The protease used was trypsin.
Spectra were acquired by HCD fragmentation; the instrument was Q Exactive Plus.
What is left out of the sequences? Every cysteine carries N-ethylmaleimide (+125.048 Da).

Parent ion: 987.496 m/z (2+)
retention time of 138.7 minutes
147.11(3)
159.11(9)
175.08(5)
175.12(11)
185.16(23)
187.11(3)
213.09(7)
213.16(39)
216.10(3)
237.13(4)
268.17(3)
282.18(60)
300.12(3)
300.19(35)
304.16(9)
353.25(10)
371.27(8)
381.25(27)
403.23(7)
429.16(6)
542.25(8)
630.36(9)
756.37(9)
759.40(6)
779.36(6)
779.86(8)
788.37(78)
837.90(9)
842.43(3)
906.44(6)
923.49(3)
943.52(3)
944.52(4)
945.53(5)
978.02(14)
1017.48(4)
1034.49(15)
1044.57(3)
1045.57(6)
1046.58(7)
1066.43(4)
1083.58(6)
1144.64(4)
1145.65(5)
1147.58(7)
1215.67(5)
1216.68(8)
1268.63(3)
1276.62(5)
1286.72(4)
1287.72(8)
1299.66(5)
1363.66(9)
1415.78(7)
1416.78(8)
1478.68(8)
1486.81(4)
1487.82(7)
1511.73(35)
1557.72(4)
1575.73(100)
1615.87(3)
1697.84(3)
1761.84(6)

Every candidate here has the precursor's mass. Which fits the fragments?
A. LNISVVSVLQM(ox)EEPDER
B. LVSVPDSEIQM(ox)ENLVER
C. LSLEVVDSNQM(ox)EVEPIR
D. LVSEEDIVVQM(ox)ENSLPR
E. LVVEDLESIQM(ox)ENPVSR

Choice B (LVSVPDSEIQM(ox)ENLVER). The number of matched b and y ions is 2 for A, 17 for B, 1 for C, 5 for D and 3 for E.

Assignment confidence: confident
Peak annotations: {"internal VS-CO": 159.11, "y1": 175.12, "a2": 185.16, "internal VS": 187.11, "internal PD": 213.09, "b2": 213.16, "b3-H2O": 282.18, "internal PDS": 300.12, "b3": 300.19, "y2": 304.16, "b4-H2O": 381.25, "y3": 403.23, "internal PDSE": 429.16, "internal PDSEI": 542.25, "y5": 630.36, "y13-CH4SO 2+": 756.37, "y6": 759.40, "y13-H2O 2+": 779.36, "y13-NH3 2+": 779.86, "y13 2+": 788.37, "y14 2+": 837.90, "y7-CH4SO": 842.43, "y7": 906.44, "y8-NH3": 1017.48, "y8": 1034.49, "y9-CH4SO": 1083.58, "y9": 1147.58, "y10": 1276.62, "y11-CH4SO": 1299.66, "y11": 1363.66, "y12": 1478.68, "y13-CH4SO": 1511.73, "y13-H2O": 1557.72, "y13": 1575.73, "y15-CH4SO": 1697.84, "y15": 1761.84}